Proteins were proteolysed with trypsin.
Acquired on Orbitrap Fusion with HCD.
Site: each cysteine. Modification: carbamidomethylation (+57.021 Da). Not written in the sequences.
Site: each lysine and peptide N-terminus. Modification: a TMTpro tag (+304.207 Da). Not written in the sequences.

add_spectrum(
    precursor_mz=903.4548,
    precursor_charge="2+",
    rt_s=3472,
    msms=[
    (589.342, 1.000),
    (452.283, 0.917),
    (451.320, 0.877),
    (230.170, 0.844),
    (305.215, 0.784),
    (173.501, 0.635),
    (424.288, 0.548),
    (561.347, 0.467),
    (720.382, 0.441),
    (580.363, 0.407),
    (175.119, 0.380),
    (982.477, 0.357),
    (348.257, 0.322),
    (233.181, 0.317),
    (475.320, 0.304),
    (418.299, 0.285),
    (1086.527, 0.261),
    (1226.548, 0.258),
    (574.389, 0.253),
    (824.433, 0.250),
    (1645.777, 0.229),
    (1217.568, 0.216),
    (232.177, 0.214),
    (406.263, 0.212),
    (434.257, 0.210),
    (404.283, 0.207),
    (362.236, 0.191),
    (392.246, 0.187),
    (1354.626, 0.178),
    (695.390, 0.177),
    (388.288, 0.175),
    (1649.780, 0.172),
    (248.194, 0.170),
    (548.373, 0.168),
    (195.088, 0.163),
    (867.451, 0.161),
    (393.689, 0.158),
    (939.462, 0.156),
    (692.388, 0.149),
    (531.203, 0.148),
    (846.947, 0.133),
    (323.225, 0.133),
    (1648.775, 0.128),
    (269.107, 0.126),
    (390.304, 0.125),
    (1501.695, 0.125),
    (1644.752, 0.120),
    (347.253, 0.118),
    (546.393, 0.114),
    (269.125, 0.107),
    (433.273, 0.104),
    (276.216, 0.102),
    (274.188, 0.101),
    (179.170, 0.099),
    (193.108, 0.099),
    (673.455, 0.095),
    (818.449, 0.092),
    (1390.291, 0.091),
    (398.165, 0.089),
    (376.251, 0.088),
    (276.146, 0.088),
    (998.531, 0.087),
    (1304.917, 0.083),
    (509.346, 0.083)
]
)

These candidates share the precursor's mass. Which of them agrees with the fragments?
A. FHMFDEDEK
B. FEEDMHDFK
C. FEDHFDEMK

Select A (FHMFDEDEK). Compare the matched b and y ions: 14 for A, 3 for B and 3 for C.

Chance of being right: 99%
Labelled peaks: 451.320 = y1, 580.363 = y2, 695.390 = y3, 824.433 = y4, 939.462 = y5, 1086.527 = y6, 1217.568 = y7, 1354.626 = y8, 452.283 = b1, 589.342 = b2, 720.382 = b3, 867.451 = b4, 982.477 = b5, 1226.548 = b7, 424.288 = a1, 561.347 = a2, 692.388 = a3, 269.107 = internal HM, 531.203 = internal HMFD, 305.215 = whole tag